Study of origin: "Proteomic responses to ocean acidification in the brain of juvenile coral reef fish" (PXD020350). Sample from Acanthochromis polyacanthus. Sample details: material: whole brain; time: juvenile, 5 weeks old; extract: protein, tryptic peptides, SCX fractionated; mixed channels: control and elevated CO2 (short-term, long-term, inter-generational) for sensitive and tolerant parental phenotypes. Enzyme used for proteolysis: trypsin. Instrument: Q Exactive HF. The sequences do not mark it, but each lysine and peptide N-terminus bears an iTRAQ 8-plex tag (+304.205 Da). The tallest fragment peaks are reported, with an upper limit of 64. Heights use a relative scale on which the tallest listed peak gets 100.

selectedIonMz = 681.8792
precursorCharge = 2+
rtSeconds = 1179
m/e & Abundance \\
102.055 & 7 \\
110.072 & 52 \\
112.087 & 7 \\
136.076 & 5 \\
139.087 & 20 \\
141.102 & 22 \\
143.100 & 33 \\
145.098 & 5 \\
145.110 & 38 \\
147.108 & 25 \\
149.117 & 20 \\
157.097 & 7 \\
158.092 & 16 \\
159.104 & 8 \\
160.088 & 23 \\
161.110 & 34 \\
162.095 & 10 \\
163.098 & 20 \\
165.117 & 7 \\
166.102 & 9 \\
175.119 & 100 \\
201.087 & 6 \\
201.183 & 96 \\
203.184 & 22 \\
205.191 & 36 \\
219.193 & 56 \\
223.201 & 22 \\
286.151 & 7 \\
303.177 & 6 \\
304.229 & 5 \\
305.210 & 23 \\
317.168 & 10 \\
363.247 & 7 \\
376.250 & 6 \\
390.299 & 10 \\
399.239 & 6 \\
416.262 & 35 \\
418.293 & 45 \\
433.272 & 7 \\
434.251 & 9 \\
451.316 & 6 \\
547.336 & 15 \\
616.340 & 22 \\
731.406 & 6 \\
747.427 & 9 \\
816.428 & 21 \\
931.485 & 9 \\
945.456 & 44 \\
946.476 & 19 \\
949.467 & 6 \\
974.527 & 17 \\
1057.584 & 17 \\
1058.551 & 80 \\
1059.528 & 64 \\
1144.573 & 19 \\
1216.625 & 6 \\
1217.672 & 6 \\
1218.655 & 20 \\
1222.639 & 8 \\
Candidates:
- IEAEAELQR, 99%
Backbone bonds with an ion: 6 of 8
Source protein: Major vault protein (A0A3Q1G904)
Location: 772-780
Organism: Acanthochromis polyacanthus
Matched peaks: 175.12 y(1), 418.29 b(1), 945.46 y(8), 416.26 y(3), 305.21 cleaved tag, 616.34 y(5), 816.43 y(7), 158.09 y(1)-NH3, 547.34 b(2), 390.30 a(1), 747.43 b(4), 286.15 y(2)-NH3, 112.09 immonium R-NH3, 102.06 immonium E, 303.18 y(2), 399.24 y(3)-NH3